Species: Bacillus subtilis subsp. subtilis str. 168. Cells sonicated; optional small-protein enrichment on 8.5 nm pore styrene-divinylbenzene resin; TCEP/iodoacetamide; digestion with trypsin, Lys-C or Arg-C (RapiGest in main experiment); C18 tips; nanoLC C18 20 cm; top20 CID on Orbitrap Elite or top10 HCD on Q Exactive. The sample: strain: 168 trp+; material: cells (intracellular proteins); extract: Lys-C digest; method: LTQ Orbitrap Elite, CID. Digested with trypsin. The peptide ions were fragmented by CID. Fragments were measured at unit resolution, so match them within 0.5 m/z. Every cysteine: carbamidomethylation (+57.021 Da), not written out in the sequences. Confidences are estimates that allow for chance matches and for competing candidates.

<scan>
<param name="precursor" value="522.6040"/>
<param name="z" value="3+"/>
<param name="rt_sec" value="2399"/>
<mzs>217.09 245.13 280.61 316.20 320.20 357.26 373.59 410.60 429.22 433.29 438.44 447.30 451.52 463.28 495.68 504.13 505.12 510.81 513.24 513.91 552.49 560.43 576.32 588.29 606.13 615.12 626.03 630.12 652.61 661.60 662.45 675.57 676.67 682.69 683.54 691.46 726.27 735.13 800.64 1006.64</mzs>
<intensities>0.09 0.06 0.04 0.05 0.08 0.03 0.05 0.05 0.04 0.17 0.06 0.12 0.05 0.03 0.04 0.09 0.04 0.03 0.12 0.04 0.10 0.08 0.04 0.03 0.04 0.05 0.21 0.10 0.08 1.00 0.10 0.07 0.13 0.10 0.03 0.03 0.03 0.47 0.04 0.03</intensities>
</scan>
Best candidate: PFAFIDEADISGRK (confidence 99%)
Theoretical neutral mass: 1564.7886 Da | Explained intensity: 61% | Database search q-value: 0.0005 | Organism: Bacillus subtilis | Neutral mass: 1564.790 Da | Residues whose order the peaks leave open: E7-D9, S11-K14
Peak annotations: 447.30 -> y4+; 438.44 -> y8++; 495.68 -> y9++; 552.49 -> y10++; 626.03 -> y11++; 661.60 -> y12++; 735.13 -> y13++; 245.13 -> b2+; 316.20 -> b3+; 463.28 -> b4+; 576.32 -> b5+; 691.46 -> b6+; 504.13 -> b9++; 652.61 -> y12-H2O++; 217.09 -> a2+